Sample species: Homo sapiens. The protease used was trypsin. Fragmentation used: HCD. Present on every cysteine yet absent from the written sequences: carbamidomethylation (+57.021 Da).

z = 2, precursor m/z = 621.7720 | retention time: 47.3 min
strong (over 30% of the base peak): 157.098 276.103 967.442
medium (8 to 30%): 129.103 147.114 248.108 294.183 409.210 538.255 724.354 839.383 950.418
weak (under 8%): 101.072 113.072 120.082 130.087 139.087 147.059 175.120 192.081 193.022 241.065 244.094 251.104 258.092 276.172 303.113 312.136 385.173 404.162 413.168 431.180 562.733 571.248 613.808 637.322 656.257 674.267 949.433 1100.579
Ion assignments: y1 (147.114), y2 (294.183), y3 (409.210), y4 (538.255), y5 (637.322), y6 (724.354), y7 (839.383), y8 (967.442), b2 (276.103), b3 (404.162), y1-H2O (129.103), y1-NH3 (130.087), y2-H2O (276.172), y8-H2O (949.433), y8-NH3 (950.418), b2-H2O (258.092), a2 (248.108), QD internal (244.094), DSVE internal (431.180), imm(Q) (101.072), imm(F) (120.082)
First choice: (carb)-TMQDSVEDFK
How sure: near certain
Other contenders: n/a
Mods: carbamylation on the N-terminus | Chemical formula: C51H79N13O21S | Calculated mass: 1241.5234 Da | Precursor mass error: +4.8 ppm | Cleavages seen: 8 of 9 | Species: Homo sapiens | Observed mass: 1241.529 Da | Residues the ladder does not order: T1-M2